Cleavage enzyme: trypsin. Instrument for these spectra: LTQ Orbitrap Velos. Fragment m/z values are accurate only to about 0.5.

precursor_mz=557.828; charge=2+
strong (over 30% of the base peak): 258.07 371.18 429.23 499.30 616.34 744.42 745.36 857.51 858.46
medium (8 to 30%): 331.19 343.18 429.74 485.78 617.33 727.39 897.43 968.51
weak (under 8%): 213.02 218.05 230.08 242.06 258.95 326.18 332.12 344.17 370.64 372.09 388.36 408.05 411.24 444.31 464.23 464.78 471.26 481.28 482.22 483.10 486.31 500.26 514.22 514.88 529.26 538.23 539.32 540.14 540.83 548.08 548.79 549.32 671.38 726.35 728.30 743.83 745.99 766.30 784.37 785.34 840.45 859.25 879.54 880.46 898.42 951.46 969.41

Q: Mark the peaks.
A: 218.05 (y2 +AK), 331.19 (y3 +I), 444.31 (y4 +L), 616.34 (y6 +GD), 744.42 (y7 +Q), 857.51 (y8 +I), 429.23 (y8++), 485.78 (y9++ +I), 514.22 (y10++ +G), 258.07 (b3 +SGI), 371.18 (b4 +I), 499.30 (b5 +Q), 671.38 (b7 +GD), 784.37 (b8 +L), 897.43 (b9 +I), 968.51 (b10 +A), 726.35 (y7-H2O), 727.39 (y7-NH3), 481.28 (b5-H2O), 482.22 (b5-NH3), 539.32 (b6-NH3), 879.54 (b9-H2O), 230.08 (a3), 343.18 (a4), 471.26 (a5), 548.79 (prec-H2O++), 372.09 (b4 isotope), 483.10 (b5-NH3 isotope), 500.26 (b5 isotope), 617.33 (y6 isotope), 728.30 (y7-NH3 isotope), 745.36 (y7 isotope), 785.34 (b8 isotope), 858.46 (y8 isotope), 898.42 (b9 isotope), 969.41 (b10 isotope)

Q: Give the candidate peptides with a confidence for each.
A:
1. SGIIQGDLIAK 0.99

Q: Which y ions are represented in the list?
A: y2, y3, y4, y6, y7, y8, y9 and y10.